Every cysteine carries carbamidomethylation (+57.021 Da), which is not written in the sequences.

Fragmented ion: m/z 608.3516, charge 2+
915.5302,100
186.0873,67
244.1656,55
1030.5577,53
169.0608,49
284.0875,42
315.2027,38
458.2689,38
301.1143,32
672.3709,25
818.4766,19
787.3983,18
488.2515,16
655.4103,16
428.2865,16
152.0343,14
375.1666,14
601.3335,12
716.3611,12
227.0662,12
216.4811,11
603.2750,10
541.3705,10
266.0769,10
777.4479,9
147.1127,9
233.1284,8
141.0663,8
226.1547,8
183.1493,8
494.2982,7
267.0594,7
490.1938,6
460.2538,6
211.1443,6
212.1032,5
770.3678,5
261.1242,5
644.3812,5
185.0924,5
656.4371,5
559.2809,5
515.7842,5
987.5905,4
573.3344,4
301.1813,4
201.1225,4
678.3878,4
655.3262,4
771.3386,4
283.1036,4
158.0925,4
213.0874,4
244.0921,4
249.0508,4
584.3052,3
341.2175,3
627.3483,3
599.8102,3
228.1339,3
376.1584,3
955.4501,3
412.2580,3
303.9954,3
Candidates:
#1 VEPIVTVYPAK	highly likely
Modified residues: none
Formula: C58H94N12O16
Calculated monoisotopic mass: 1214.6911 Da
Intensity explained: 9%
Cleavages seen: 5 of 10
Observed mass: 1214.689 Da
Order not shown by the fragments: V1-E2, P3-I4, T6-Y8, P9-A10
Identified fragments: y1 +K 147.1127; y3 +PA 315.2027; y6 +TVY 678.3878; y7 +V 777.4479; y9 +PI 987.5905; y9++ 494.2982; y4-H2O 460.2538; a2 201.1225
Apparently also in the isolation window: GQDPYNILAPK [z=2] - b2 186.0873; y2 244.1656; b3 301.1143; y4 428.2865; y5 541.3705; y6 655.4103; y7 818.4766; y8 915.5302; y9 1030.5577

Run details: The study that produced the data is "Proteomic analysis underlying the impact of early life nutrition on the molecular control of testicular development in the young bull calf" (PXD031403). The biological source of the sample is Bos taurus. The protein sample was treated with trypsin for digestion. For these measurements the instrument was Q Exactive and fragmentation was done by HCD.